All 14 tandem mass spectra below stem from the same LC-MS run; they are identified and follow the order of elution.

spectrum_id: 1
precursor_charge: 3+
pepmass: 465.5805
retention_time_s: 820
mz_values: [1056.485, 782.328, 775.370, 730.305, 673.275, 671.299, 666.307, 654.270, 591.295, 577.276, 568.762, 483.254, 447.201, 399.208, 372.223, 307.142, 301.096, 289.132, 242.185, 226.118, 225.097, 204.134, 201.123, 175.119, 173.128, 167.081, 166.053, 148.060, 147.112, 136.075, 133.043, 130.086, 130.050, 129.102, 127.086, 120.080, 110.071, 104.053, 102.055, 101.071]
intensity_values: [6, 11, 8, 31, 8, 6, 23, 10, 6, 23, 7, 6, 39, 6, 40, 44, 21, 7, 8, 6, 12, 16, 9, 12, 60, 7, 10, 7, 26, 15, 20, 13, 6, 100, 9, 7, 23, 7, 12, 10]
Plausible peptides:
1. LKPPSENEQPAGK [0.90]
Chemical formula: C60H99N17O21; Theoretical neutral mass: 1393.7201 Da; Precursor mass error: -0.3 ppm
Peak annotations: [(147.112, "y(1)+"), (204.134, "y(2)+"), (372.223, "y(4)+"), (1056.485, "y(10)+"), (577.276, "y(11)++"), (242.185, "b(2)+"), (129.102, "y(1)-H2O+"), (130.086, "y(1)-NH3+"), (483.254, "y(5)-NH3+"), (568.762, "y(11)-NH3++"), (226.118, "int. PAG"), (654.270, "int. PPSENE"), (101.071, "imm. Q"), (102.055, "imm. E")]

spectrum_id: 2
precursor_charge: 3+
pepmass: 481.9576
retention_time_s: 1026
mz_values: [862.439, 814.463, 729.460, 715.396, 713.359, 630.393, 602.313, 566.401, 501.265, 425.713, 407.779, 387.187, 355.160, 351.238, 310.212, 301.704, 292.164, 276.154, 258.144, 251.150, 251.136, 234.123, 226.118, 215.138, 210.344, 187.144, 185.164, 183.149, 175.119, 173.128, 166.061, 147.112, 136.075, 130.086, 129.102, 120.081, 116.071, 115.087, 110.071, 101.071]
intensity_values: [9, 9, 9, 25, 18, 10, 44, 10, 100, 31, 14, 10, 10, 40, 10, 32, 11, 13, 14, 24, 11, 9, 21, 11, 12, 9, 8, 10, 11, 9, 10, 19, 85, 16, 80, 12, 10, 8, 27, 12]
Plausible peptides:
1. YKKPIVLTPQEK [0.99]
Chemical formula: C68H114N16O18; Theoretical neutral mass: 1442.8497 Da; Precursor mass error: +0.9 ppm
Peak annotations: [(147.112, "y(1)+"), (276.154, "y(2)+"), (501.265, "y(4)+"), (251.136, "y(4)++"), (602.313, "y(5)+"), (715.396, "y(6)+"), (814.463, "y(7)+"), (292.164, "b(2)+"), (630.393, "b(5)+"), (729.460, "b(6)+"), (129.102, "y(1)-H2O+"), (130.086, "y(1)-NH3+"), (258.144, "y(2)-H2O+"), (387.187, "y(3)-NH3+"), (187.144, "int. LT-CO"), (215.138, "int. LT"), (226.118, "int. PQ"), (310.212, "int. PIV"), (355.160, "int. PQE"), (101.071, "imm. Q"), (136.075, "imm. Y")]

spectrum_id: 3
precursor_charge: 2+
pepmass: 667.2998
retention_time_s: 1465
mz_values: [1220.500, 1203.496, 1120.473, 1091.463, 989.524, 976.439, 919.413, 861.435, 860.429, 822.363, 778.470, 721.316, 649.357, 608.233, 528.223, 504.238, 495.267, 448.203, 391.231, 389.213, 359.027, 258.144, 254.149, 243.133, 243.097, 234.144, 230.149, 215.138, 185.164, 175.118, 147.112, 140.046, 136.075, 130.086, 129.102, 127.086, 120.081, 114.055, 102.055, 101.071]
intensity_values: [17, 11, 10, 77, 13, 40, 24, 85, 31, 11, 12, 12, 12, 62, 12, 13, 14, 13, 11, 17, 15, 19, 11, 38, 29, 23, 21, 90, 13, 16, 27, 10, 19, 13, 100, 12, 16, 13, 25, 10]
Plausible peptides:
1. LEDGPTIC[Carbamidomethyl]GDEK [0.99]
Chemical formula: C54H88N14O23S; Theoretical neutral mass: 1332.5867 Da; Precursor mass error: -1.3 ppm
Peak annotations: [(147.112, "y(1)+"), (448.203, "y(4)+"), (608.233, "y(5)+"), (721.316, "y(6)+"), (822.363, "y(7)+"), (919.413, "y(8)+"), (976.439, "y(9)+"), (1091.463, "y(10)+"), (1220.500, "y(11)+"), (243.133, "b(2)+"), (129.102, "y(1)-H2O+"), (130.086, "y(1)-NH3+"), (258.144, "y(2)-H2O+"), (215.138, "a(2)+"), (102.055, "imm. E")]

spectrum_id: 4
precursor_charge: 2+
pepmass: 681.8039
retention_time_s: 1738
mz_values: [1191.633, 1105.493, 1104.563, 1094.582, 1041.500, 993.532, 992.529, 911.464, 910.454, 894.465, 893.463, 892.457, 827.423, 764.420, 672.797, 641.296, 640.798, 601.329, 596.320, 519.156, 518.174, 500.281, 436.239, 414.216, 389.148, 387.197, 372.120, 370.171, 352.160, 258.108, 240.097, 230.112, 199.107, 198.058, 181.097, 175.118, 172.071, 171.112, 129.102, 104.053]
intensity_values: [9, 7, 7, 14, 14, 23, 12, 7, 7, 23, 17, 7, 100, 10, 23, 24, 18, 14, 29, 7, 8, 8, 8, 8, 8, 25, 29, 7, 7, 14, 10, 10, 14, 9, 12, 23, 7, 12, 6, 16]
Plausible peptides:
1. QEMM[Oxidation]PETLPDR [0.99]
Chemical formula: C55H91N15O21S2; Theoretical neutral mass: 1361.5955 Da; Precursor mass error: -1.7 ppm
Peak annotations: [(175.118, "y(1)+"), (387.197, "y(3)+"), (500.281, "y(4)+"), (601.329, "y(5)+"), (827.423, "y(7)+"), (414.216, "y(7)++"), (1105.493, "y(9)+"), (258.108, "b(2)+"), (389.148, "b(3)+"), (370.171, "y(3)-NH3+"), (910.454, "y(8)-CH4SO+"), (1041.500, "y(9)-CH4SO+"), (240.097, "b(2)-H2O+"), (372.120, "b(3)-NH3+"), (518.174, "b(4)-H2O+"), (519.156, "b(4)-NH3+"), (230.112, "a(2)+"), (672.797, "precursor-H2O++"), (104.053, "imm. M"), (911.464, "y(8)-CH4SO+ isotope")]

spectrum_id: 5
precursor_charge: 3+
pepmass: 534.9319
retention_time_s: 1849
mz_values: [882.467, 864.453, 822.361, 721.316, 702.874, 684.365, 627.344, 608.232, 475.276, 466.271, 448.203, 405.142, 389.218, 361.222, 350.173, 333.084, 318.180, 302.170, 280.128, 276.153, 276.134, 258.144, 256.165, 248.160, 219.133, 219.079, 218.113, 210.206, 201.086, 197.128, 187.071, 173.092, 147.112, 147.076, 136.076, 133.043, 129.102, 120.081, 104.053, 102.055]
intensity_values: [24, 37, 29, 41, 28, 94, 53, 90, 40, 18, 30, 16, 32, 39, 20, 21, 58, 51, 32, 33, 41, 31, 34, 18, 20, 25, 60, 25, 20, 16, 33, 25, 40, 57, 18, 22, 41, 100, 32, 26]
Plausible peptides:
1. IRLEDGPTIC[Carbamidomethyl]GDEK [0.99]
Chemical formula: C66H111N19O25S; Theoretical neutral mass: 1601.7719 Da; Precursor mass error: +1.2 ppm
Peak annotations: [(147.112, "y(1)+"), (276.153, "y(2)+"), (448.203, "y(4)+"), (608.232, "y(5)+"), (721.316, "y(6)+"), (822.361, "y(7)+"), (627.344, "b(5)+"), (684.365, "b(6)+"), (882.467, "b(8)+"), (129.102, "y(1)-H2O+"), (258.144, "y(2)-H2O+"), (864.453, "b(8)-H2O+"), (333.084, "int. C[Carbamidomethyl]GD"), (102.055, "imm. E"), (133.043, "imm. C(cam)")]

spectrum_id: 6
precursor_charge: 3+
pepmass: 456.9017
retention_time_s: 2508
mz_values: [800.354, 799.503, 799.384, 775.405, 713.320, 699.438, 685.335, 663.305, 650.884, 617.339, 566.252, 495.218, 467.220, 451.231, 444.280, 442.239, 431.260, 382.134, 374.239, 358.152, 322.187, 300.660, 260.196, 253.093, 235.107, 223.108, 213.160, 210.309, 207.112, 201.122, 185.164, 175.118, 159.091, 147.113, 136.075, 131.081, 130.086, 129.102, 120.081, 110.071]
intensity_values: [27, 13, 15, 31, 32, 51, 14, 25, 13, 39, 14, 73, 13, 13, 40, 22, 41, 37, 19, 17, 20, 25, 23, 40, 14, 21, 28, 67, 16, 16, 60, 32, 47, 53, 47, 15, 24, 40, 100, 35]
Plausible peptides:
1. HDEIVSAWGNLK [0.99]
Chemical formula: C61H93N17O19; Theoretical neutral mass: 1367.6834 Da; Precursor mass error: -0.1 ppm
Peak annotations: [(147.113, "y(1)+"), (260.196, "y(2)+"), (374.239, "y(3)+"), (431.260, "y(4)+"), (617.339, "y(5)+"), (775.405, "y(7)+"), (253.093, "b(2)+"), (382.134, "b(3)+"), (495.218, "b(4)+"), (129.102, "y(1)-H2O+"), (130.086, "y(1)-NH3+"), (300.660, "y(5)-NH3++"), (663.305, "b(6)-H2O+"), (467.220, "a(4)+"), (185.164, "int. IV-CO"), (213.160, "int. IV"), (358.152, "int. WGN"), (110.071, "imm. H"), (159.091, "imm. W")]

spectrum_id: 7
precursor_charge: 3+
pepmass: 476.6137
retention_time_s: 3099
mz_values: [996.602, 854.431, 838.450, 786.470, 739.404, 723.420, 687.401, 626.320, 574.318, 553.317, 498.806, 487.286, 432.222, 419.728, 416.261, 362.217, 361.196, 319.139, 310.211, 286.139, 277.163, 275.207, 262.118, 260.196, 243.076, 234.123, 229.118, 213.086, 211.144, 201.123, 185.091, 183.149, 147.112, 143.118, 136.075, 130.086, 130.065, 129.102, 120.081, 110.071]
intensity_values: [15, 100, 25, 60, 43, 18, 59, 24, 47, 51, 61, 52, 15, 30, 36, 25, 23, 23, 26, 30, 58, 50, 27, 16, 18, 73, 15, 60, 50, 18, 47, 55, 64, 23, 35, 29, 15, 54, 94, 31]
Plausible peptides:
1. NFGIPIVISPDKK [0.99]
Chemical formula: C67H110N16O18; Theoretical neutral mass: 1426.8184 Da; Precursor mass error: +0.6 ppm
Peak annotations: [(147.112, "y(1)+"), (275.207, "y(2)+"), (487.286, "y(4)+"), (574.318, "y(5)+"), (687.401, "y(6)+"), (786.470, "y(7)+"), (996.602, "y(9)+"), (498.806, "y(9)++"), (262.118, "b(2)+"), (319.139, "b(3)+"), (432.222, "b(4)+"), (129.102, "y(1)-H2O+"), (130.086, "y(1)-NH3+"), (723.420, "b(7)-H2O+"), (234.123, "a(2)+"), (183.149, "int. IP-CO"), (185.091, "int. SP"), (201.123, "int. IS"), (211.144, "int. IP"), (213.086, "int. PD"), (310.211, "int. PIV"), (120.081, "imm. F")]

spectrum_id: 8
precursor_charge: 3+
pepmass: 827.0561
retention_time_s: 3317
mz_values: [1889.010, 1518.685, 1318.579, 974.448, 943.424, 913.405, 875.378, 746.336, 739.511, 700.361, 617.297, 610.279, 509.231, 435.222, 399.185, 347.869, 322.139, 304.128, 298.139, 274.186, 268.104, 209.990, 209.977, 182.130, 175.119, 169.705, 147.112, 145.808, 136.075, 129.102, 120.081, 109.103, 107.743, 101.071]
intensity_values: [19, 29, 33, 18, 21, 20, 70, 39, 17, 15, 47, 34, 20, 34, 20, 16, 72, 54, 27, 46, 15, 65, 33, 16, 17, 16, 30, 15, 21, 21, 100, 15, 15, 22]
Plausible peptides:
1. SSFIPAETQTVTDQVEEGGNDVR [0.90]
Chemical formula: C103H163N29O42; Theoretical neutral mass: 2478.1510 Da; Precursor mass error: -1.8 ppm
Peak annotations: [(175.119, "y(1)+"), (274.186, "y(2)+"), (617.297, "y(6)+"), (746.336, "y(7)+"), (875.378, "y(8)+"), (974.448, "y(9)+"), (1318.579, "y(12)+"), (1518.685, "y(14)+"), (322.139, "b(3)+"), (435.222, "b(4)+"), (304.128, "b(3)-H2O+"), (298.139, "int. PAE"), (399.185, "int. PAET"), (101.071, "imm. Q"), (120.081, "imm. F")]

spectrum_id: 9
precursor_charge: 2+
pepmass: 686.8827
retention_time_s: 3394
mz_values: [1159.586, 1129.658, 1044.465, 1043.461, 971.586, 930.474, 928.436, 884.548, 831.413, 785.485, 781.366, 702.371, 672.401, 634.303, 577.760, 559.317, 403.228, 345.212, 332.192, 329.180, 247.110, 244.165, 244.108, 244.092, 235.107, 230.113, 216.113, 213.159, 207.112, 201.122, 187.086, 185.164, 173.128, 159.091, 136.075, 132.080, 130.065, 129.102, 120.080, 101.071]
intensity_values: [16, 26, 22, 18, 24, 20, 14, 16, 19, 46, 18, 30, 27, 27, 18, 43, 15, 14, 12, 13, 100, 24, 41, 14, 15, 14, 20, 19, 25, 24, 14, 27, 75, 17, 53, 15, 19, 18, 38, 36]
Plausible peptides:
1. GWGTSVIIGVAAGGK [0.99]
Chemical formula: C62H101N17O18; Theoretical neutral mass: 1371.7510 Da; Precursor mass error: -0.1 ppm
Peak annotations: [(332.192, "y(4)+"), (403.228, "y(5)+"), (559.317, "y(7)+"), (672.401, "y(8)+"), (785.485, "y(9)+"), (884.548, "y(10)+"), (971.586, "y(11)+"), (1129.658, "y(13)+"), (244.108, "b(2)+"), (129.102, "y(1)-H2O+"), (216.113, "a(2)+"), (159.091, "imm. W")]
Probably co-isolated: SLQDFFSSDTPK, 2+, precursor 686.33. Ions: b(2)+ 201.122, y(2)+ 244.165, b(3)+ 329.180, y(3)+ 345.212, y(6)+ 634.303, y(7)+ 781.366, y(8)+ 928.436, y(9)+ 1043.461

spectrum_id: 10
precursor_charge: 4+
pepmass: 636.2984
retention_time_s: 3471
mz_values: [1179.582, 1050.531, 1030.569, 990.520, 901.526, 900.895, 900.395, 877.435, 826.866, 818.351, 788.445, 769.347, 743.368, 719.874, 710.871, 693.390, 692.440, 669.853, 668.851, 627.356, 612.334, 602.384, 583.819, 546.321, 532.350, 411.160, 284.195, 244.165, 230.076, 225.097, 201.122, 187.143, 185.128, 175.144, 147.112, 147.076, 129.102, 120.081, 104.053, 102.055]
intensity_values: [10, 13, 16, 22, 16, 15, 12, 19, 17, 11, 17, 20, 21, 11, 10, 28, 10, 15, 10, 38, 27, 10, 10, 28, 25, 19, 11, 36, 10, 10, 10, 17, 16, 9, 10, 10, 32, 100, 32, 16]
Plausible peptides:
1. TKDPLGMFDDNEEEDLFSSKPK [0.90]
Chemical formula: C110H168N26O41S; Theoretical neutral mass: 2541.1581 Da; Precursor mass error: +2.5 ppm
Peak annotations: [(147.112, "y(1)+"), (244.165, "y(2)+"), (546.321, "y(5)+"), (693.390, "y(6)+"), (1050.531, "y(9)+"), (1179.582, "y(10)+"), (769.347, "y(13)++"), (826.866, "y(14)++"), (900.395, "y(15)++"), (612.334, "b(6)+"), (743.368, "b(7)+"), (129.102, "y(1)-H2O+"), (818.351, "y(14)-NH3++"), (230.076, "int. DN"), (102.055, "imm. E"), (104.053, "imm. M"), (120.081, "imm. F"), (900.895, "y(15)++ isotope")]

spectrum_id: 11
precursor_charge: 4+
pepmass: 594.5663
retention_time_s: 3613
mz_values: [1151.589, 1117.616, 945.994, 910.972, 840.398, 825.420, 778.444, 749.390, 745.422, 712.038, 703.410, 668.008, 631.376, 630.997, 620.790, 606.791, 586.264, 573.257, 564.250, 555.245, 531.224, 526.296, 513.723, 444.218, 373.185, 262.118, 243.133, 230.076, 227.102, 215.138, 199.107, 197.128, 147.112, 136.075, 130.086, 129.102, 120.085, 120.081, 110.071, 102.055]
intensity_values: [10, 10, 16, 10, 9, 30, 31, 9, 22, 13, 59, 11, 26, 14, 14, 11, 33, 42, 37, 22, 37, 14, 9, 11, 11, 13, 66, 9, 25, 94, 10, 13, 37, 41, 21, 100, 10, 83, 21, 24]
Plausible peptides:
1. IELEAGIHQAFDGYKPFQALK [0.90]
Chemical formula: C111H167N27O31; Theoretical neutral mass: 2374.2321 Da; Precursor mass error: +1.7 ppm
Peak annotations: [(147.112, "y(1)+"), (703.410, "y(6)+"), (526.296, "y(9)++"), (825.420, "y(14)++"), (945.994, "y(17)++"), (630.997, "y(17)+++"), (243.133, "b(2)+"), (129.102, "y(1)-H2O+"), (130.086, "y(1)-NH3+"), (215.138, "a(2)+"), (373.185, "int. PFQ"), (444.218, "int. PFQA"), (102.055, "imm. E"), (110.071, "imm. H"), (120.081, "imm. F"), (136.075, "imm. Y")]

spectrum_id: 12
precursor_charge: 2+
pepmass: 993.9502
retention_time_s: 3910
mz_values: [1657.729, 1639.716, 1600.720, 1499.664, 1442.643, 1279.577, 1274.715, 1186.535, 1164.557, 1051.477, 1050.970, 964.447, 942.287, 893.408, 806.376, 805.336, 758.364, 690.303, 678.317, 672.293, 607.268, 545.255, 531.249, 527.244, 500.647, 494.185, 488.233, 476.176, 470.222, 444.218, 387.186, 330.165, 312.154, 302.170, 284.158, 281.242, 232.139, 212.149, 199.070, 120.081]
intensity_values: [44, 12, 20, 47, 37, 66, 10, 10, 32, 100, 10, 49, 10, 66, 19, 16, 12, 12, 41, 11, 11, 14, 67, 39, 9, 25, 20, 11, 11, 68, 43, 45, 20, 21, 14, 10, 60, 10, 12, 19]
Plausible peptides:
1. [Acetyl]-SSIGTGYDLSASQFSPDGR [0.90]
Chemical formula: C84H127N23O33; Theoretical neutral mass: 1985.8967 Da; Precursor mass error: -5.4 ppm
Peak annotations: [(232.139, "y(2)+"), (444.218, "y(4)+"), (531.249, "y(5)+"), (678.317, "y(6)+"), (806.376, "y(7)+"), (893.408, "y(8)+"), (964.447, "y(9)+"), (1051.477, "y(10)+"), (1164.557, "y(11)+"), (1279.577, "y(12)+"), (1442.643, "y(13)+"), (1499.664, "y(14)+"), (1600.720, "y(15)+"), (1657.729, "y(16)+"), (330.165, "b(3)+"), (387.186, "b(4)+"), (488.233, "b(5)+"), (545.255, "b(6)+"), (1639.716, "y(16)-H2O+"), (199.070, "b(2)-H2O+"), (312.154, "b(3)-H2O+"), (470.222, "b(5)-H2O+"), (527.244, "b(6)-H2O+"), (690.303, "b(7)-H2O+"), (805.336, "b(8)-H2O+"), (302.170, "a(3)+"), (120.081, "imm. F")]

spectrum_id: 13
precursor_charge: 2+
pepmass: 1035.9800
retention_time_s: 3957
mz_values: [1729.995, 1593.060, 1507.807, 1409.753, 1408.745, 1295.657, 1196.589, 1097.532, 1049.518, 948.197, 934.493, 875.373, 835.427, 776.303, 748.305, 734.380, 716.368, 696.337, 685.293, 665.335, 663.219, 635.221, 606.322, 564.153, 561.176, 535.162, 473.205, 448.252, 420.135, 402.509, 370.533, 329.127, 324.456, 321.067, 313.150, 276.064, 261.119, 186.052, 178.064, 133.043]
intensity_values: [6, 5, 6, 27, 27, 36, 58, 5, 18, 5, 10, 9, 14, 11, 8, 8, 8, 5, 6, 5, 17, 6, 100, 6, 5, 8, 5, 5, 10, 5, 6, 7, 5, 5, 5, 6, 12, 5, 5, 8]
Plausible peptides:
1. GADC[Carbamidomethyl]C[Carbamidomethyl]VLVFDVTQPNTFK [0.99]
Chemical formula: C90H139N23O29S2; Theoretical neutral mass: 2069.9550 Da; Precursor mass error: -4.6 ppm
Peak annotations: [(606.322, "y(5)+"), (734.380, "y(6)+"), (835.427, "y(7)+"), (934.493, "y(8)+"), (1049.518, "y(9)+"), (1196.589, "y(10)+"), (1295.657, "y(11)+"), (1408.745, "y(12)+"), (1507.807, "y(13)+"), (564.153, "b(5)+"), (663.219, "b(6)+"), (776.303, "b(7)+"), (875.373, "b(8)+"), (716.368, "y(6)-H2O+"), (635.221, "a(6)+"), (748.305, "a(7)+"), (276.064, "int. DC[Carbamidomethyl]"), (313.150, "int. PNT"), (321.067, "int. C[Carbamidomethyl]C[Carbamidomethyl]"), (420.135, "int. C[Carbamidomethyl]C[Carbamidomethyl]V"), (535.162, "int. DC[Carbamidomethyl]C[Carbamidomethyl]V"), (133.043, "imm. C(cam)"), (1409.753, "y(12)+ isotope")]

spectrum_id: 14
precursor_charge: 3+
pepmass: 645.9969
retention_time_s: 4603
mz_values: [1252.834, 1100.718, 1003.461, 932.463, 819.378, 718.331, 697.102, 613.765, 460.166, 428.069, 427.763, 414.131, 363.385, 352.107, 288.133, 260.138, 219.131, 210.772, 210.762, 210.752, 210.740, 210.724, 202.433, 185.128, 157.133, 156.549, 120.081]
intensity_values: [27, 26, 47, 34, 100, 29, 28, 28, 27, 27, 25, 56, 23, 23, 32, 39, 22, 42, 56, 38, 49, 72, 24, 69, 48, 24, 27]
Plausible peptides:
1. ALVDFVDMILTDQDVNK [0.90]
Chemical formula: C85H138N20O29S; Theoretical neutral mass: 1934.9659 Da; Precursor mass error: +1.5 ppm
Peak annotations: [(718.331, "y(6)+"), (819.378, "y(7)+"), (932.463, "y(8)+"), (185.128, "b(2)+"), (157.133, "a(2)+"), (460.166, "int. TDQD"), (120.081, "imm. F")]

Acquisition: organism=Actinia fragacea. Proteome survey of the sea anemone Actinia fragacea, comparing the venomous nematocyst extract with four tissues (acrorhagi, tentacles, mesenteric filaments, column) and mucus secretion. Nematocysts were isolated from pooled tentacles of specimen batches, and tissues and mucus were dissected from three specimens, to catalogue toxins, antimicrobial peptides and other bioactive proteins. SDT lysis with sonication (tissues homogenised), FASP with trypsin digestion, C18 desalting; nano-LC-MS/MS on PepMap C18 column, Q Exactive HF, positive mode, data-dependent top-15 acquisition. Recorded for this sample: extract: SDT buffer protein extract, trypsin digest. The peptides result from digestion with trypsin. Note that the instrument was Q Exactive HF.